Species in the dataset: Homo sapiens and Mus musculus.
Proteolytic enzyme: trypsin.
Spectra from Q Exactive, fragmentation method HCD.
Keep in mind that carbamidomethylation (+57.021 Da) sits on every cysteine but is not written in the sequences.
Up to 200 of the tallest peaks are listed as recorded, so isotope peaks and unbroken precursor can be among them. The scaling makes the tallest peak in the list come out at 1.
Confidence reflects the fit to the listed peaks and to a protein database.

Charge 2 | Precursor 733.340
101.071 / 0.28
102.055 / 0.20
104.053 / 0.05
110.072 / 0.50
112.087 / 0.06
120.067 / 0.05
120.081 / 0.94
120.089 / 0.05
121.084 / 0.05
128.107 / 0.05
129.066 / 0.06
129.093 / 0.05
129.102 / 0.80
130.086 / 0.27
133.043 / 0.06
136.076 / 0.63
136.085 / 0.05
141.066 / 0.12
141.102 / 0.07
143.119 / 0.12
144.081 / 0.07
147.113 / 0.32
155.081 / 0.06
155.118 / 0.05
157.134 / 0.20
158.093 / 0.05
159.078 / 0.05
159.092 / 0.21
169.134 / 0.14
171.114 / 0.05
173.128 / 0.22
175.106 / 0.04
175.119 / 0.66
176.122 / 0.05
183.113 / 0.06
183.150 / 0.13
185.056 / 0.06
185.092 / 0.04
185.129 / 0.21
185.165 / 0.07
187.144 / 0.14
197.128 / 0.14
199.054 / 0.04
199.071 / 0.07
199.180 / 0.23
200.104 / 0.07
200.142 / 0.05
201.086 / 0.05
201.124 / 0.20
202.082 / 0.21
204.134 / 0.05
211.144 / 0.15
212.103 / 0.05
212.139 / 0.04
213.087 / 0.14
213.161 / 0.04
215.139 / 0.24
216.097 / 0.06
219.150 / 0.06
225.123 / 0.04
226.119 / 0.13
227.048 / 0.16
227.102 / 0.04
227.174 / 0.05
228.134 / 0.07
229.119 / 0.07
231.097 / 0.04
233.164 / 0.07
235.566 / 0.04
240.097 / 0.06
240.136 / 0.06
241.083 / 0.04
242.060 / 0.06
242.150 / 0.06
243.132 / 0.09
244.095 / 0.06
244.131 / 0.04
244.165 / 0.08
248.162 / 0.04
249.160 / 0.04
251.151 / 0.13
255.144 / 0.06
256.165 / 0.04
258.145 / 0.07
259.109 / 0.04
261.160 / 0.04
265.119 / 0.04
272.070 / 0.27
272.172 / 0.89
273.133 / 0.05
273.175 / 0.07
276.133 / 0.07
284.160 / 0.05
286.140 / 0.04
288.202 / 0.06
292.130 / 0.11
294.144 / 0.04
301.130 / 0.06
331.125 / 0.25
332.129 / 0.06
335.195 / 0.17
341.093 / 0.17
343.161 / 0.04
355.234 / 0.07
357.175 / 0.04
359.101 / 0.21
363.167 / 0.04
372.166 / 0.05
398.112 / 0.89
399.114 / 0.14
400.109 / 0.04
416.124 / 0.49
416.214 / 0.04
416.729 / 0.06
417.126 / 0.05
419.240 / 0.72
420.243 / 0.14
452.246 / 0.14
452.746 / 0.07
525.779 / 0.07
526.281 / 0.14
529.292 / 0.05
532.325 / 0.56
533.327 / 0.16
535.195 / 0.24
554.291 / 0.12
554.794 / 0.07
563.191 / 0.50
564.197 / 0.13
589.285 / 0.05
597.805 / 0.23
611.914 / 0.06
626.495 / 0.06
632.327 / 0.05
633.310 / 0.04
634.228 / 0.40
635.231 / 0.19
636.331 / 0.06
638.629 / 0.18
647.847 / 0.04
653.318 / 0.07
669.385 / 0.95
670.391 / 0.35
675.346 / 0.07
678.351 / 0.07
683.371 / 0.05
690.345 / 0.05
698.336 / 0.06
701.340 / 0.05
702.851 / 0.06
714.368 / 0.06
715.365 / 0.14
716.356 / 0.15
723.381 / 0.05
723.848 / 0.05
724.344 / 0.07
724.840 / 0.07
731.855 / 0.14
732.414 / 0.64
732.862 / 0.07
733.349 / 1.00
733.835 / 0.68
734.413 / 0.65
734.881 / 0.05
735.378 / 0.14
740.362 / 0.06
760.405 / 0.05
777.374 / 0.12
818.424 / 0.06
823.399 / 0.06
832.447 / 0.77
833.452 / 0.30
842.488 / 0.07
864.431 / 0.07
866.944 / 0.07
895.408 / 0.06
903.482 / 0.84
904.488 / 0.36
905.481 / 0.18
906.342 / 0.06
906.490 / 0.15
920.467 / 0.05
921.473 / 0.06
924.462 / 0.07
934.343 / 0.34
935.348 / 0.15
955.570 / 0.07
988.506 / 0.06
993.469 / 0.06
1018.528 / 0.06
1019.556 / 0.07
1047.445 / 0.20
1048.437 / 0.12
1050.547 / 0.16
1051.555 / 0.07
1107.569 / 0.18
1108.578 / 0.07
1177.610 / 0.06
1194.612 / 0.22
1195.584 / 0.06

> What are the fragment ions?
110.07: immonium H, 112.09: immonium R-NH3, 120.08: immonium F, 121.08: immonium F M+1, 133.04: a1, 136.08: immonium Y, 158.09: y1-NH3, 175.12: y1, 176.12: y1 M+1, 199.07: internal-Q[Ammonia-loss]S, 233.16: internal-LF-CO, 251.15: internal-HL, 255.14: y2-NH3, 261.16: internal-LF, 272.07: b2, 272.17: y2, 273.13: internal-YH-CO, 273.18: y2 M+1, 276.13: internal-GFA, 292.13: internal-SGF, 301.13: internal-YH, 341.09: b3-H2O, 359.10: b3, 363.17: internal-SGFA, 372.17: internal-AYH, 398.11: b4-H2O, 399.11: b4-H2O M+1, 416.12: b4, 416.73: y6²⁺, 417.13: b4 M+1, 419.24: y3, 420.24: y3 M+1, 452.25: y7²⁺, 452.75: y7²⁺ M+1, 525.78: y8²⁺, 532.33: y4, 533.33: y4 M+1, 535.20: a5, 554.29: y9²⁺, 554.79: y9²⁺ M+1, 563.19: b5, 564.20: b5 M+1, 597.81: y10²⁺, 634.23: b6, 635.23: b6 M+1, 653.32: y11²⁺, 669.39: y5, 670.39: y5 M+1, 832.45: y6, 833.45: y6 M+1, 903.48: y7, 904.49: y7 M+1, 934.34: b8, 935.35: b8 M+1, 1047.45: b9, 1050.55: y8, 1051.56: y8 M+1, 1107.57: y9, 1108.58: y9 M+1, 1194.61: y10

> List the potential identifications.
{"CQ[Ammonia-loss]SGFAYHLFPR": 0.90}

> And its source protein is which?
ATP-dependent RNA helicase DHX30 (DHX30, Q7L2E3, Homo sapiens), residues 786 to 797; number of other genes with the same peptide: 1.